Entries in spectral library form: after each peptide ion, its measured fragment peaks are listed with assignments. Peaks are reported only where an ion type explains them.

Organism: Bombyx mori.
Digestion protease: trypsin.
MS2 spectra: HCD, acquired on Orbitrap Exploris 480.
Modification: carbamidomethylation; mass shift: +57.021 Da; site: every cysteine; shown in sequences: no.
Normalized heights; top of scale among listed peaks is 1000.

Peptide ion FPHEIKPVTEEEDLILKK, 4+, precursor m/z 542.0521
169.134: 529 (internal PV-CO)
197.129: 239 (internal PV)
199.181: 465 (internal LI-CO)
201.124: 168 (internal VT)
203.103: 168 (internal TE-CO)
217.134: 242 (a2)
227.176: 205 (internal LI)
229.119: 112 (internal DL)
231.098: 205 (internal TE)
235.119: 348 (internal PH)
239.114: 93 (internal HE-CO)
242.187: 487 (internal IK)
245.129: 305 (b2)
251.192: 147 (y4^2)
257.198: 118 (y2-H2O)
267.109: 402 (internal HE)
275.208: 663 (y2)
298.176: 97 (internal PVT)
307.734: 208 (y5^2)
362.185: 106 (internal HEI-H2O)
380.193: 191 (internal HEI)
382.188: 136 (b3)
388.292: 1000 (y3)
477.250: 95 (internal PHEI)
501.377: 744 (y4)
508.290: 116 (internal HEIK)
511.228: 194 (b4)
589.814: 101 (b10^2)
609.338: 134 (y10^2)
614.461: 243 (y5)
624.316: 183 (b5)
641.029: 105 (y16^3)
641.360: 152 (y16^3 isotope)
707.396: 128 (y12^2)
729.489: 214 (y6)
752.411: 94 (b6)
767.373: 112 (b13-H2O^2)
776.372: 316 (b13^2)
987.573: 158 (y8)
1116.624: 85 (y9)
1217.664: 159 (y10)
Confidence in the match: near certain, 99%

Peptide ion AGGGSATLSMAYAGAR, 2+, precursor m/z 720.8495
175.119: 211 (y1)
186.087: 58 (b3)
202.083: 44 (internal GGS)
215.114: 48 (a4)
243.108: 79 (b4)
303.179: 79 (y3)
312.127: 132 (b5-H2O)
330.140: 88 (b5)
374.216: 109 (y4)
383.168: 105 (b6-H2O)
484.216: 99 (b7-H2O)
537.280: 174 (y5)
597.299: 44 (b8-H2O)
608.316: 283 (y6)
739.357: 302 (y7)
826.389: 1000 (y8)
939.474: 600 (y9)
1022.517: 45 (y10-H2O)
1040.521: 652 (y10)
1111.558: 290 (y11)
1198.592: 108 (y12)
Confidence in the match: near certain, 99%

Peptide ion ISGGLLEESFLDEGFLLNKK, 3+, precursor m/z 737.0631
173.129: 1000 (a2)
201.124: 775 (b2)
202.083: 536 (internal SGG)
215.139: 167 (internal LE-CO)
228.135: 451 (internal LN)
243.134: 417 (internal LE)
275.208: 266 (y2)
287.172: 608 (a4)
297.157: 188 (b4-H2O)
315.167: 849 (b4)
341.221: 156 (internal LLN)
389.251: 543 (y3)
400.257: 336 (a5)
410.243: 178 (b5-H2O)
428.252: 337 (b5)
431.264: 292 (internal GFLL)
502.336: 402 (y4)
615.421: 344 (y5)
770.409: 172 (y13^2)
819.514: 525 (y7)
834.929: 191 (y14^2)
835.430: 219 (y14^2 isotope)
891.471: 309 (y15^2)
948.555: 531 (y8)
1005.034: 149 (y18^2)
1005.531: 229 (y18^2 isotope)
1048.557: 283 (y19^2)
1063.580: 899 (y9)
1176.662: 628 (y10)
1323.733: 384 (y11)
1410.768: 599 (y12)
1539.804: 393 (y13)
1540.812: 423 (y13 isotope)
Confidence in the match: near certain, 99%